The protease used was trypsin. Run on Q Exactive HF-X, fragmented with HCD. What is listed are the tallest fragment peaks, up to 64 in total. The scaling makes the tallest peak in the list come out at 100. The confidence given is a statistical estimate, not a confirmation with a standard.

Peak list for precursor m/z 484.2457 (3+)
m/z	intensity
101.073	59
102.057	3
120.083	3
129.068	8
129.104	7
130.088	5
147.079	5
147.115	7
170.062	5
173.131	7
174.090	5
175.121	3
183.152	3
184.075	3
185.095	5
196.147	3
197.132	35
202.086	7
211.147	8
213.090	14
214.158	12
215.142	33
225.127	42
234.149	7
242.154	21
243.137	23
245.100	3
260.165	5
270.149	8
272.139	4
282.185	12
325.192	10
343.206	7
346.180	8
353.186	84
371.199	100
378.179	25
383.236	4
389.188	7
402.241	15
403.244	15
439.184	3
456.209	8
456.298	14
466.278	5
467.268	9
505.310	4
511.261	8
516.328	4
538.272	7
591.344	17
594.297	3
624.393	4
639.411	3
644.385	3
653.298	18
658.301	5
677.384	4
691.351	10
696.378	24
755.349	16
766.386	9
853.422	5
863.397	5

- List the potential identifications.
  {"RDVLPDPM[Oxidation]YNSK": 0.99}

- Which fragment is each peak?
  y1-18: 129.104
y1-17: 130.088
y1: 147.115
y2: 234.149
b2: 272.139
y6-64^2+: 346.180
y6^2+: 378.179
b4-17: 467.268
y4: 511.261
y5-64: 594.297
y5: 658.301
y6-64: 691.351
b6: 696.378
y6: 755.349

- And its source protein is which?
  Small ribosomal subunit protein uS7 (rpsG, A0A2R7ZTN1, Carnobacterium divergens), residues 10 to 21 (shared; other genes: 2).